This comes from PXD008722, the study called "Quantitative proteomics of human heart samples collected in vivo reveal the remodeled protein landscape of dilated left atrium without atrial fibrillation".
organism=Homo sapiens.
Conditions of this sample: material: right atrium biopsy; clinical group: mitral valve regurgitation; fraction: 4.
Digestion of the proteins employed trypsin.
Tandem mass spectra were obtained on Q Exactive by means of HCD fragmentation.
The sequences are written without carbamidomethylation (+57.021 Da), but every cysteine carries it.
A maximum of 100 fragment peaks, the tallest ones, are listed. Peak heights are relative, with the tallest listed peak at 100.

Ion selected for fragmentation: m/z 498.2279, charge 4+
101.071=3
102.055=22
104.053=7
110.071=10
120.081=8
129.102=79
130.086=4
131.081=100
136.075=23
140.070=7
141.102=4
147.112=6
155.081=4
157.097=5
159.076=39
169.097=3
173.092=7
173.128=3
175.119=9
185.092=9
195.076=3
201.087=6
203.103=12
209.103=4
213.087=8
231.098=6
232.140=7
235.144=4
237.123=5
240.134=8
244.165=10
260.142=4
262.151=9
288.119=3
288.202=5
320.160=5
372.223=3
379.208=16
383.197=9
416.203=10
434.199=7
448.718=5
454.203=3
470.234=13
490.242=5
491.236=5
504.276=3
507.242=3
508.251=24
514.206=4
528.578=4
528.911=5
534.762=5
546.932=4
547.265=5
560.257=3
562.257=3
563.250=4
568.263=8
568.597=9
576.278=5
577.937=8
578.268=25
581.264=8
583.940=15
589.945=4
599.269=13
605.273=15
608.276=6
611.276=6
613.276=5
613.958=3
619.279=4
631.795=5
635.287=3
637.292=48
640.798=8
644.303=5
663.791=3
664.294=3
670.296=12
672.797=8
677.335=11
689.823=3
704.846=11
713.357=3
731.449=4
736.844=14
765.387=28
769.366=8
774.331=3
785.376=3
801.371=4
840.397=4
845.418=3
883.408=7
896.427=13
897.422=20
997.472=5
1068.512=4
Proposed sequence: SAETEKEM[Oxidation]ATMKEEFGR, secure
PTMs: oxidation on M8 | Calculated monoisotopic mass: 1988.8819 Da | Mass error: +0.3 ppm | Backbone bonds with an ion: 15 of 16 | Protein match: Myosin-6 (MYH6, P13533) | Organism: Homo sapiens | Order not shown by the fragments: S1-A2
Peak labels:
175.119  y(1)
232.140  y(2)
379.208  y(3)
508.251  y(4)
637.292  y(5)
765.387  y(6)
383.197  y(6)^2+
896.427  y(7)
448.718  y(7)^2+
997.472  y(8)
1068.512  y(9)
534.762  y(9)^2+
608.276  y(10)^2+
672.797  y(11)^2+
736.844  y(12)^2+
801.371  y(13)^2+
568.263  y(14)^3+
611.276  y(15)^3+
159.076  b(2)
288.119  b(3)
490.242  y(4)-H2O
619.279  y(5)-H2O
576.278  y(10)-CH4SO^2+
599.269  y(10)-H2O^2+
640.798  y(11)-CH4SO^2+
663.791  y(11)-H2O^2+
704.846  y(12)-CH4SO^2+
769.366  y(13)-CH4SO^2+
131.081  a(2)
155.081  int AT-H2O
173.092  int AT
201.087  int AE
203.103  int ET-CO
213.087  int ET-H2O
231.098  int ET
260.142  int MK
102.055  imm(E)
104.053  imm(M)
120.081  imm(F)
568.597  y(14)^3+ 13C
664.294  y(11)-H2O^2+ 13C